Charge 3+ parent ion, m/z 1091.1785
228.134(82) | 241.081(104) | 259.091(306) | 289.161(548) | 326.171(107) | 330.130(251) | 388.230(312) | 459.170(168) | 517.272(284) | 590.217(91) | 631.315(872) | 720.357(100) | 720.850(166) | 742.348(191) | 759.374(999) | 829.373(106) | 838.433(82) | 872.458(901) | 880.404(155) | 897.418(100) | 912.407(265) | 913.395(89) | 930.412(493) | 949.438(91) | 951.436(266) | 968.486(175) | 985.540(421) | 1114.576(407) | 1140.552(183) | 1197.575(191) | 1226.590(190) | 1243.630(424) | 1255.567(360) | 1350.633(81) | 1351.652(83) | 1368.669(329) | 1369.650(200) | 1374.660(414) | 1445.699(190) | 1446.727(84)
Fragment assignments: 228.134: b3, 241.081: internal EE-H2O, 259.091: internal EE, 289.161: y2, 326.171: internal PLD, 330.130: internal AEE, 388.230: y3, 459.170: internal AEEE, 517.272: y4, 631.315: y5, 742.348: y6-NH3, 759.374: y6, 829.373: b9, 872.458: y7, 912.407: b10-H2O, 913.395: b10-NH3, 930.412: b10, 985.540: y8, 1114.576: y9, 1140.552: b12, 1226.590: y10-NH3, 1243.630: y10, 1255.567: b13, 1350.633: b14-H2O, 1351.652: b14-NH3, 1368.669: b14, 1374.660: y11, 1445.699: y12
Potential peptides:
* VGAVNSEGDTPLDIAEEEAMEELLQNEVNR [99%]
Mods: none; Molecular formula: C135H219N37O55S; Monoisotopic mass: 3270.5198 Da; Precursor error: -1.9 ppm; Explained intensity: 84%; Cleavages seen: 17 of 29; From protein: Protein phosphatase 1 regulatory subunit 12A (PPP1R12A, O14974); Residues: 132-161; Species: Homo sapiens; Stretches of unproven order: V1-A3, V4-D9, P11-L12, A15-E18, N29-R30

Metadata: This sample is of Homo sapiens origin. Conditions of this sample: material: cultured cells; medium: RPMI 1640 with 10% fetal calf serum. The spectra were recorded with HCD fragmentation.